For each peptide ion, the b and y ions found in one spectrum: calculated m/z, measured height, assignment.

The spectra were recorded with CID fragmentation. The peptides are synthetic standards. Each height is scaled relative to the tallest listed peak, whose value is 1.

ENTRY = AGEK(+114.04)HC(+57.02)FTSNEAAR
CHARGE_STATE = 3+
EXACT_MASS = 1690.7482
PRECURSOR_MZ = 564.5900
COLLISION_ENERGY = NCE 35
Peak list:
m/z 175.119 (I 0.04) "y1"
m/z 246.156 (I 0.07) "y2"
m/z 258.108 (I 0.03) "b3"
m/z 280.643 (I 0.03) "y5²⁺"
m/z 317.193 (I 0.24) "y3"
m/z 319.156 (I 0.01) "b5²⁺"
m/z 324.159 (I 0.02) "y6²⁺"
m/z 374.683 (I 0.06) "y7²⁺"
m/z 399.172 (I 0.16) "b6²⁺"
m/z 446.236 (I 0.30) "y4"
m/z 448.217 (I 0.04) "y8²⁺"
m/z 472.706 (I 0.74) "b7²⁺"
m/z 500.246 (I 0.16) "b4"
m/z 523.230 (I 0.68) "b8²⁺"
m/z 528.232 (I 0.25) "y9²⁺"
m/z 560.279 (I 0.14) "y5"
m/z 596.762 (I 0.32) "y10²⁺"
m/z 623.767 (I 0.18) "b10²⁺"
m/z 637.305 (I 0.25) "b5"
m/z 647.311 (I 1.00) "y6"
m/z 688.288 (I 0.21) "b11²⁺"
m/z 717.831 (I 0.54) "y11²⁺"
m/z 723.807 (I 0.03) "b12²⁺"
m/z 748.358 (I 0.72) "y7"
m/z 759.326 (I 0.11) "b13²⁺"
m/z 782.352 (I 0.14) "y12²⁺"
m/z 797.336 (I 0.07) "b6"
m/z 810.863 (I 0.09) "y13²⁺"
m/z 895.427 (I 0.14) "y8"
m/z 944.404 (I 0.04) "b7"
m/z 1045.452 (I 0.04) "b8"
m/z 1055.458 (I 0.03) "y9"
$$$$

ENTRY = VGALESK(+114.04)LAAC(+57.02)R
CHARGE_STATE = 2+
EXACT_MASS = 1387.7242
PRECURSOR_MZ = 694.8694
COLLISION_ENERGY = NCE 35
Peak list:
m/z 228.134 (I 0.13) "b3"
m/z 335.150 (I 0.35) "y2"
m/z 341.218 (I 0.08) "b4"
m/z 400.219 (I 0.05) "b7²⁺"
m/z 406.187 (I 0.78) "y3"
m/z 416.727 (I 0.27) "y6²⁺"
m/z 456.761 (I 0.01) "b8²⁺"
m/z 460.243 (I 0.20) "y7²⁺"
m/z 470.261 (I 0.10) "b5"
m/z 477.224 (I 0.90) "y4"
m/z 492.280 (I 0.03) "b9²⁺"
m/z 524.764 (I 0.08) "y8²⁺"
m/z 557.293 (I 0.10) "b6"
m/z 581.306 (I 0.42) "y9²⁺"
m/z 590.308 (I 0.75) "y5"
m/z 607.814 (I 0.14) "b11²⁺"
m/z 616.824 (I 0.47) "y10²⁺"
m/z 645.335 (I 0.52) "y11²⁺"
m/z 799.431 (I 0.30) "b7"
m/z 832.446 (I 0.29) "y6"
m/z 912.515 (I 0.42) "b8"
m/z 919.478 (I 1.00) "y7"
m/z 983.552 (I 0.68) "b9"
m/z 1048.520 (I 0.67) "y8"
m/z 1054.589 (I 0.41) "b10"
m/z 1161.604 (I 0.05) "y9"
m/z 1214.620 (I 0.18) "b11"
m/z 1232.642 (I 0.02) "y10"
$$$$

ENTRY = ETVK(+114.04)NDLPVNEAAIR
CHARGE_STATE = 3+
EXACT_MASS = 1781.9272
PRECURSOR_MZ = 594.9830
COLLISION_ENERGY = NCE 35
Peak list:
m/z 175.119 (I 0.02) "y1"
m/z 231.098 (I 0.03) "b2"
m/z 288.203 (I 0.02) "y2"
m/z 337.185 (I 0.04) "y6²⁺"
m/z 359.240 (I 0.06) "y3"
m/z 401.190 (I 0.01) "b6²⁺"
m/z 430.277 (I 0.12) "y4"
m/z 435.246 (I 1.00) "y8²⁺"
m/z 457.733 (I 0.04) "b7²⁺"
m/z 491.788 (I 0.08) "y9²⁺"
m/z 506.259 (I 0.01) "b8²⁺"
m/z 549.301 (I 0.03) "y10²⁺"
m/z 555.793 (I 0.07) "b9²⁺"
m/z 559.320 (I 0.07) "y5"
m/z 572.304 (I 0.03) "b4"
m/z 606.323 (I 0.01) "y11²⁺"
m/z 673.363 (I 0.22) "y6"
m/z 677.336 (I 0.02) "b11²⁺"
m/z 712.854 (I 0.01) "b12²⁺"
m/z 727.392 (I 0.13) "y12²⁺"
m/z 748.373 (I 0.02) "b13²⁺"
m/z 772.431 (I 0.08) "y7"
m/z 776.926 (I 0.07) "y13²⁺"
m/z 801.374 (I 0.02) "b6"
m/z 804.915 (I 0.01) "b14²⁺"
m/z 827.450 (I 0.02) "y14²⁺"
m/z 869.484 (I 0.31) "y8"
m/z 914.458 (I 0.09) "b7"
$$$$

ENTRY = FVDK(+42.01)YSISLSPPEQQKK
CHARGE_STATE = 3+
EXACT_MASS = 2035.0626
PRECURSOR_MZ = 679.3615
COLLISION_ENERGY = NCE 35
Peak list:
m/z 247.144 (I 0.04) "b2"
m/z 362.171 (I 0.01) "b3"
m/z 379.214 (I 0.01) "y6²⁺"
m/z 427.740 (I 0.09) "y7²⁺"
m/z 471.256 (I 0.02) "y8²⁺"
m/z 532.277 (I 0.03) "b4"
m/z 571.314 (I 0.02) "y10²⁺"
m/z 591.806 (I 0.01) "b10²⁺"
m/z 627.856 (I 0.02) "y11²⁺"
m/z 660.367 (I 0.01) "y5"
m/z 671.372 (I 0.06) "y12²⁺"
m/z 695.340 (I 0.01) "b5"
m/z 752.904 (I 0.18) "y13²⁺"
m/z 753.380 (I 0.02) "b13²⁺"
m/z 757.420 (I 0.02) "y6"
m/z 782.372 (I 0.01) "b6"
m/z 837.957 (I 0.05) "y14²⁺"
m/z 854.473 (I 0.08) "y7"
m/z 895.456 (I 1.00) "b7"
m/z 941.505 (I 0.03) "y8"
m/z 945.004 (I 0.05) "y16²⁺"
$$$$

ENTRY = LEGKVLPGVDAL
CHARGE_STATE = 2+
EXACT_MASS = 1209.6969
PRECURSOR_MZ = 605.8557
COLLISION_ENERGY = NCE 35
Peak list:
m/z 203.139 (I 0.02) "y2"
m/z 243.134 (I 0.06) "b2"
m/z 300.155 (I 0.02) "b3"
m/z 318.166 (I 0.06) "y3"
m/z 369.231 (I 0.08) "b7²⁺"
m/z 428.250 (I 0.04) "b4"
m/z 447.276 (I 0.02) "b9²⁺"
m/z 474.256 (I 0.02) "y5"
m/z 504.790 (I 0.30) "b10²⁺"
m/z 527.319 (I 0.11) "b5"
m/z 540.308 (I 0.31) "b11²⁺"
m/z 549.314 (I 0.02) "y11²⁺"
m/z 571.309 (I 1.00) "y6"
m/z 640.403 (I 0.95) "b6"
m/z 684.393 (I 0.08) "y7"
m/z 737.456 (I 0.04) "b7"
m/z 783.461 (I 0.02) "y8"
m/z 794.477 (I 0.02) "b8"
m/z 893.545 (I 0.25) "b9"
m/z 968.578 (I 0.16) "y10"
m/z 1008.572 (I 0.07) "b10"
m/z 1079.609 (I 0.03) "b11"
$$$$